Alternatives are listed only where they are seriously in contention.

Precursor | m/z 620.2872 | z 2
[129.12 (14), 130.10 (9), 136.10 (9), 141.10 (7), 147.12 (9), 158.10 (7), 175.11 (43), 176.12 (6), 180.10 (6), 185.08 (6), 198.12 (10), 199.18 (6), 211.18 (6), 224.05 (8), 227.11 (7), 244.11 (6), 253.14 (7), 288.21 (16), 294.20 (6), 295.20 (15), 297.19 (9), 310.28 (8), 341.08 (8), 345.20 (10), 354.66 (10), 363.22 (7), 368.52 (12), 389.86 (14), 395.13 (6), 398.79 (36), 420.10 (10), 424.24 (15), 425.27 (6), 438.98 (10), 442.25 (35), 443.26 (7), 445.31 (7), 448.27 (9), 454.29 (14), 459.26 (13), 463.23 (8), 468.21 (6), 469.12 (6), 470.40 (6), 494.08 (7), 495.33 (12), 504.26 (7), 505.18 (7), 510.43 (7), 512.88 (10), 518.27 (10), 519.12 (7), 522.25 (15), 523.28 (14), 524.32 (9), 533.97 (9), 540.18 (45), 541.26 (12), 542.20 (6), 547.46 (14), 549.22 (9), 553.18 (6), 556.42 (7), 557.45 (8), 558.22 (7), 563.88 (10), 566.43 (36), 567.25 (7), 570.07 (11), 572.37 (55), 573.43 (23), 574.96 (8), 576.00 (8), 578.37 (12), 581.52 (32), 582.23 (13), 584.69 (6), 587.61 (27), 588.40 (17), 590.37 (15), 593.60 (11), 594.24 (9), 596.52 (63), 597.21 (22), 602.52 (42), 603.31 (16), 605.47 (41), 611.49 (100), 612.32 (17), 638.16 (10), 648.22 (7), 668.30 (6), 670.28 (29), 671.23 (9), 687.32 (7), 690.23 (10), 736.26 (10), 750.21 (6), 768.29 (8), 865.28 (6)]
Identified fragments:
175.11	y1
288.21	y2
504.26	y4
736.26	b5
865.28	b6
158.10	y1-NH3
668.30	y5-NH3
638.16	b5-H3PO4
611.49	precursor-H2O(2+)
Best hit: HFNRT[Phospho]ESLR
Confidence in the match: 40%
Next best: HFNRTES[Phospho]LR (25%); IY[Phospho]FMAGSSRK (15%)
Neutral mass: 1238.560 Da

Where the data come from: Biological source: Mus musculus. What were the spectra measured on? Orbitrap Fusion Lumos. Low-resolution MS/MS; allow 0.5 m/z on fragment masses.